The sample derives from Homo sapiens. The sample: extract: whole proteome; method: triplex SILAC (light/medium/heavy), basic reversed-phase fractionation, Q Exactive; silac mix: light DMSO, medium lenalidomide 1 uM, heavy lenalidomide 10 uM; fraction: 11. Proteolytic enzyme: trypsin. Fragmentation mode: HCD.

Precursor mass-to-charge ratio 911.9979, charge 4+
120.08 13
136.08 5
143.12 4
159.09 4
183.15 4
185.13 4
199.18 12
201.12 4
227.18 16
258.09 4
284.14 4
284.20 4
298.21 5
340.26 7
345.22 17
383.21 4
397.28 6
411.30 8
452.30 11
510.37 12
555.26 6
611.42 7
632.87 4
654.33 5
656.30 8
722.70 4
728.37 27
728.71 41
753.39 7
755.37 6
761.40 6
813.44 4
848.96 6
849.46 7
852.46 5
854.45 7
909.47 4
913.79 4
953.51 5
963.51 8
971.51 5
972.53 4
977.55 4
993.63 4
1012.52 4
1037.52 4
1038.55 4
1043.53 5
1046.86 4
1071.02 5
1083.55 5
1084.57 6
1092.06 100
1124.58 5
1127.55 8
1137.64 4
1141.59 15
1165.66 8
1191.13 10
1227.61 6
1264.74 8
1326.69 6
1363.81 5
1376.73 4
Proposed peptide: LLLAVTPWVGDVVVPC[+57.0215]TQASQRPAVVQTQADGLR - probable
Modifications: carbamidomethylation on C16
Molecular formula: C161H266N46O48S
Monoisotopic mass: 3643.9508 Da
Precursor mass error: +3.2 ppm
Bond coverage: 15 of 33
Protein match: snRNA-activating protein complex subunit 4 (SNAPC4, Q5SXM2)
Protein's organism: Homo sapiens
Neutral mass: 3643.962 Da
Residues whose order the peaks leave open: P7-V9, G10-D11, T17-Q18, S20-D31, G32-R34
Peak assignments: 159.09 = imm(W); 185.13 = int LA; 199.18 = a2; 201.12 = int VT; 227.18 = b2; 258.09 = int PC[+57.0215]; 284.14 = int PW; 284.20 = int LAV; 298.21 = int LLA; 340.26 = b3; 345.22 = y3; 383.21 = int PWV; 397.28 = int LLAV; 411.30 = b4; 510.37 = b5; 555.26 = int PWVGD; 611.42 = b6; 654.33 = int PWVGDV; 728.37 = y20(3+); 728.71 = y20(3+) M+1; 761.40 = y21(3+); 813.44 = y15(2+); 848.96 = y16(2+); 849.46 = y16(2+) M+1; 963.51 = y18(2+); 1043.53 = y19(2+); 1083.55 = y20-NH3(2+); 1092.06 = y20(2+); 1141.59 = y21(2+); 1165.66 = b11; 1191.13 = y22(2+); 1264.74 = b12; 1326.69 = y25(2+); 1363.81 = b13